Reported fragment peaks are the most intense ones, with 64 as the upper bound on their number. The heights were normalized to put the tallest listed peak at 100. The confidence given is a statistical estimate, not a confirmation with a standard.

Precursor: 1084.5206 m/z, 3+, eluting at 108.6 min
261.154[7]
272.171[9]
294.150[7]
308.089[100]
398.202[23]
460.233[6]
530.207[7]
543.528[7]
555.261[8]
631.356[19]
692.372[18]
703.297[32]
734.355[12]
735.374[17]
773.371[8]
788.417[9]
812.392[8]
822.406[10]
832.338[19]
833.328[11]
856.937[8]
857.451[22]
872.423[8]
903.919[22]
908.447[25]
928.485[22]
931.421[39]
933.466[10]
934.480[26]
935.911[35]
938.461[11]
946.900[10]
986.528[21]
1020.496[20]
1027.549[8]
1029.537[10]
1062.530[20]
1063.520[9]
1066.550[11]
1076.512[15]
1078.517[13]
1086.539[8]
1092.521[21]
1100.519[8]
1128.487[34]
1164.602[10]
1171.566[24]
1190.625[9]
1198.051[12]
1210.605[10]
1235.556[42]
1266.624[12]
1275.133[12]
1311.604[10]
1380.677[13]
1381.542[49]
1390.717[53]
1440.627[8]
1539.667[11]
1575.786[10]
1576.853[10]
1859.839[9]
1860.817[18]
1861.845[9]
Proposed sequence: RSESAGDEPAQPEQGHGKPEHVAPEYPVPR [90%]
Modified residues: none | Precursor error: +0.2 ppm | Cleavages seen: 12 of 29 | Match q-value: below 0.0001 | Species: Danio rerio | Precursor neutral mass: 3250.540 Da | Order not fixed by the main ion series: R1-D7, P9-Q11, P12-G15, G17-K18, P19-E20, P24-E25, Y26-V28, P29-R30
Peak identities: y2 (272.17), y5 (631.36), b7 (703.30), y14 2+ (788.42), b8 (832.34), y15 2+ (856.94), y7 (857.45), y8 (928.49), b18 2+ (931.42), y9 (1027.55), y19 2+ (1062.53), precursor-H2O 3+ (1078.52), b11 (1128.49), y10 (1164.60), b23 2+ (1198.05), y22 2+ (1210.61), y23-NH3 2+ (1266.62), y23 2+ (1275.13), y12 (1390.72), b15 (1539.67), b18 (1861.85)

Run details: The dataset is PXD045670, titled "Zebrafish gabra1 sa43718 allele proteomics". The sample material stems from Danio rerio. The digesting enzyme was trypsin. The measurements were made on Q Exactive.